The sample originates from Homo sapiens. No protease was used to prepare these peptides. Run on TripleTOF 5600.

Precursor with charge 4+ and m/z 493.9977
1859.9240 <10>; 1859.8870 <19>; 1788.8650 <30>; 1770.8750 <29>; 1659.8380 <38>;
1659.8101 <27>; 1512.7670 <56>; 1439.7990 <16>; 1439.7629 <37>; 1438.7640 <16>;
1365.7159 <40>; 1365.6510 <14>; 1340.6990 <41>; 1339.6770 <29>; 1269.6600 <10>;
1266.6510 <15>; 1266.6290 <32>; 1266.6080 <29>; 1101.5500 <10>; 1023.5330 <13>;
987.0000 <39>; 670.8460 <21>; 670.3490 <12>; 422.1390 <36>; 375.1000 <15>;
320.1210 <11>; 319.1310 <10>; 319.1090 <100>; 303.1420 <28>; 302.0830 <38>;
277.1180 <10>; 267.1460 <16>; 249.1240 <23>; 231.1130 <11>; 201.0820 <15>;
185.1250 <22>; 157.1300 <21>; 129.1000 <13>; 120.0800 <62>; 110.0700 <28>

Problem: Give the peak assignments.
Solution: 303.1420 [y2 +HF] | 1023.5330 [y8] | 1266.6080 [y10 +NE] | 1365.6510 [y11 +V] | 1512.7670 [y12 +F] | 1659.8101 [y13 +F] | 1788.8650 [y14 +E] | 1859.8870 [y15 +A] | 185.1250 [b2 +LA] | 1770.8750 [y14-18] | 157.1300 [a2] | 987.0000 [precursor^2] | 110.0700 [immonium H] | 120.0800 [immonium F]

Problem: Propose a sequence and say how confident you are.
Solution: LAEFFVNEARKNNHHF
Confidence in the match: 99%

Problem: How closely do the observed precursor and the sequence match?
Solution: Expected m/z 493.9999; deviation -4.4 ppm.